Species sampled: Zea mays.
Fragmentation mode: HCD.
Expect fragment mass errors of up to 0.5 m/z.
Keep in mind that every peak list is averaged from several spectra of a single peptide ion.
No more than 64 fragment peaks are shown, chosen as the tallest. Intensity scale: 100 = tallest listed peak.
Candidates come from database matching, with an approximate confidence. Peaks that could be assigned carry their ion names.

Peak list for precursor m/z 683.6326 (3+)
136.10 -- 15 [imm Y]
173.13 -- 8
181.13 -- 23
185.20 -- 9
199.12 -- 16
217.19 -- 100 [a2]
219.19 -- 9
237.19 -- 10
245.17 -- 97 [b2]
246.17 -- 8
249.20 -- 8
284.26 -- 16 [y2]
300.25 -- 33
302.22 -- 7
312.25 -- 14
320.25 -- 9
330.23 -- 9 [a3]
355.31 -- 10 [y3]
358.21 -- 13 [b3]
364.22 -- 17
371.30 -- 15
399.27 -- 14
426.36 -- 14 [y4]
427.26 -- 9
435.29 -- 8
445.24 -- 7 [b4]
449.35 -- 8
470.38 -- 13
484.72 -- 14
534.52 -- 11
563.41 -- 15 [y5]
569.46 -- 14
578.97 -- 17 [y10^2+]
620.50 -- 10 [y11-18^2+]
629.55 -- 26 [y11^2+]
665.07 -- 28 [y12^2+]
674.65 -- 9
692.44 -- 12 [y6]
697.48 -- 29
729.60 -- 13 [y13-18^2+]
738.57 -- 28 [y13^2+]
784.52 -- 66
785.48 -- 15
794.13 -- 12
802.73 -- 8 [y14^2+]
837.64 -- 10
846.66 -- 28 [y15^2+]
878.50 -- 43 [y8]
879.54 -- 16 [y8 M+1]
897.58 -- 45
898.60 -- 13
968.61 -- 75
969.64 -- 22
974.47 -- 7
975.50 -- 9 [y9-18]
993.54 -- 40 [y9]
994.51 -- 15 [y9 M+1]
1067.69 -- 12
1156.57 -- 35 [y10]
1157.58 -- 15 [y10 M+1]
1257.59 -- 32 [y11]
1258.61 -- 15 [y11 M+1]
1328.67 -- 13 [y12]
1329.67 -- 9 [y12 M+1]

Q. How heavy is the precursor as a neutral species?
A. From (m/z − 1.00728) × 3 we get 2047.876 Da.

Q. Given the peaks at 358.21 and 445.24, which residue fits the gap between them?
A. The observed gap, 87.03, agrees with the residue mass of serine (S), 87.03.

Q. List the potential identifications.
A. DELSEFATYDGEEHAAHK
Probability: 99%